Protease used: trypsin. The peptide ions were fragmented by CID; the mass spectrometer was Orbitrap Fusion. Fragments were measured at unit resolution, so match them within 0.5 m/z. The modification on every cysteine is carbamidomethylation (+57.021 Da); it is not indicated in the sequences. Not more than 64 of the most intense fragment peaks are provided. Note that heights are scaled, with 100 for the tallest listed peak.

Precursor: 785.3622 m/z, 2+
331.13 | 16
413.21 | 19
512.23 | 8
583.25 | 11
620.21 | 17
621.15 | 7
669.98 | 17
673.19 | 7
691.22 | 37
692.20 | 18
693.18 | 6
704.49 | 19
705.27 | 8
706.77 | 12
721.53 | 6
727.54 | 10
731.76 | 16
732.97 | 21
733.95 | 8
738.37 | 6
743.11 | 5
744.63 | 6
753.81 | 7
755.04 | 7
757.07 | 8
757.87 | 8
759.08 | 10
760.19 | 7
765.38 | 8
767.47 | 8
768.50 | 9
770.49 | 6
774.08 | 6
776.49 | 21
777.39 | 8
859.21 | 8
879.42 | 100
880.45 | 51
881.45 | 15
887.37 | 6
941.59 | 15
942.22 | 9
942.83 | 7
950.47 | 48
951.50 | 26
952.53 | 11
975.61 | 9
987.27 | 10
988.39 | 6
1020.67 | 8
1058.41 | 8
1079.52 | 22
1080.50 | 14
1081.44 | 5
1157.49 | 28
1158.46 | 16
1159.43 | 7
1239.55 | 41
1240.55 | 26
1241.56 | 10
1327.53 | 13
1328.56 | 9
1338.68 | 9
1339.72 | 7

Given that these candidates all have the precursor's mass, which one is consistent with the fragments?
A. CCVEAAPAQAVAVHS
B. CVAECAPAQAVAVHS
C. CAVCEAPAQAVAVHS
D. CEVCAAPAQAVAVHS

Choice C, CAVCEAPAQAVAVHS.

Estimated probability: 99%
Fragment matches:
- b3, 331.13
- y4, 413.21
- y5, 512.23
- y6, 583.25
- b5, 620.21
- b5 M+1, 621.15
- y13^2, 669.98
- b6-H2O, 673.19
- b6, 691.22
- b6 M+1, 692.20
- b14^2, 732.97
- y8-NH3, 765.38
- precursor-H2O^2, 776.49
- b8, 859.21
- y9, 879.42
- y9 M+1, 880.45
- y10, 950.47
- y10 M+1, 951.50
- b9, 987.27
- b9 M+1, 988.39
- b10, 1058.41
- y11, 1079.52
- y11 M+1, 1080.50
- b11, 1157.49
- b11 M+1, 1158.46
- y12, 1239.55
- y12 M+1, 1240.55
- b13, 1327.53
- b13 M+1, 1328.56
- y13, 1338.68
- y13 M+1, 1339.72